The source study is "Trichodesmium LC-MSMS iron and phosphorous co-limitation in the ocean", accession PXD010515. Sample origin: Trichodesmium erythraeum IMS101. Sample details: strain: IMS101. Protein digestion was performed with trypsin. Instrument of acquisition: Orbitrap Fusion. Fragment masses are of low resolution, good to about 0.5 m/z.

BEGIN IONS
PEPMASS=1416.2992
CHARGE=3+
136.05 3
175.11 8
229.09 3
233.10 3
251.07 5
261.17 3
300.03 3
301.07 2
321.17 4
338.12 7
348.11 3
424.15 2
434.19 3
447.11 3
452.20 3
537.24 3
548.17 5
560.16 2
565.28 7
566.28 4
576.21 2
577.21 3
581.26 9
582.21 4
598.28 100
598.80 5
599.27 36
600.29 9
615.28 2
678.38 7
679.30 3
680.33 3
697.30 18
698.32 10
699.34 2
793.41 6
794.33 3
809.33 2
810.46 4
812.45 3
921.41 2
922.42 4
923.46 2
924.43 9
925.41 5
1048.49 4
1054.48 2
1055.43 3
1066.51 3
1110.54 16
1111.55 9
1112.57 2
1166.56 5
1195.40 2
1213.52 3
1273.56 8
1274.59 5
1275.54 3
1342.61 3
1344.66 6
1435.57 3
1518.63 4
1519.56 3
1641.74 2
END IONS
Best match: LHSNLLDEGSFEADIDSYIDSDEYSSAYGENIVPYYR [secure]
Modified residues: none | Chemical formula: C188H268N44O69 | Precursor mass error: -1.3 ppm | Matched intensity: 66% | Protein: Phycobilisome linker polypeptide (Tery_4104, Q10XB2) | Protein positions: 115-151 | Taxon: Trichodesmium erythraeum | Neutral mass: 4245.876 Da | Order taken from the database: L1-N4, D7-E8, G9-S10, A13-I15, D16-Y24, G29-E30, P34-Y36
Matched peaks: 175.11 [y1]; 598.28 [y4]; 697.30 [y5]; 810.46 [y6]; 924.43 [y7]; 1110.54 [y9]; 1273.56 [y10]; 1344.66 [y11]; 1518.63 [y13]; 452.20 [b4]; 565.28 [b5]; 678.38 [b6]; 922.42 [b8]; 1066.51 [b10]; 1213.52 [b11]; 1342.61 [b12]; 1641.74 [b15]; 581.26 [y4-NH3]; 1055.43 [y18-H2O^2]; 233.10 [b2-H2O]; 434.19 [b4-H2O]; 548.17 [b5-NH3]; 1048.49 [b10-H2O]; 424.15 [a4]; 537.24 [a5]; 136.05 [imm Y]; 582.21 [y4-NH3 isotope]; 698.32 [y5 isotope]; 923.46 [b8 isotope]; 925.41 [y7 isotope]; 1111.55 [y9 isotope]; 1519.56 [y13 isotope]